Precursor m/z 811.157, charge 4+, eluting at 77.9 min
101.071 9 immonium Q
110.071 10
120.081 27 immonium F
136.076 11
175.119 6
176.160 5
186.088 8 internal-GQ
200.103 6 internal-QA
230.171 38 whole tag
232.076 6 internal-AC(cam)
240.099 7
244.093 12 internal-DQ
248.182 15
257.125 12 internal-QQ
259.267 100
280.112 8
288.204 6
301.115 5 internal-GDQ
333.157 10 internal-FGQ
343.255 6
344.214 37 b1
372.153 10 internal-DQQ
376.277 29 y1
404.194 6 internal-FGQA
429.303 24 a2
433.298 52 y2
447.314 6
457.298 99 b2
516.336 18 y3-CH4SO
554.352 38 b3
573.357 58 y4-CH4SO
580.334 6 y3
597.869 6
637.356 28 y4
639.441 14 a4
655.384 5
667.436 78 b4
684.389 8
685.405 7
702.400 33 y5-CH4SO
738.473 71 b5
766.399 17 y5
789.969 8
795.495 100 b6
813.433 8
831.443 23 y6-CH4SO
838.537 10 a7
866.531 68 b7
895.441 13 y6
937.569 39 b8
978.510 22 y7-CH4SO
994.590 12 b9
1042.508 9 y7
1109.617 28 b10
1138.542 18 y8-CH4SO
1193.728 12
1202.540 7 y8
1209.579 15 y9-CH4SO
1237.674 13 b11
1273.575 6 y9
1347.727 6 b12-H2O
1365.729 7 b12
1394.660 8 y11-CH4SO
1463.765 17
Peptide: (tmt)-NIPIAGAAGDQQSALFGQAC(cam)FEEGM(ox)GK(tmt)
ID confidence: 99%
Alternatives: none found
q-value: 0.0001
Precursor neutral mass: 3240.599 Da
Stretches of unproven order: S13-Q18

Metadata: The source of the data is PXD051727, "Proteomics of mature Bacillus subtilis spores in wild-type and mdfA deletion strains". Species of origin: Bacillus subtilis PY79. Experimental condition: strain: PY79; material: mature spores; extract: high pH reversed-phase peptide fraction; fraction: 4. Enzyme: trypsin. The instrument in this experiment was Orbitrap Fusion.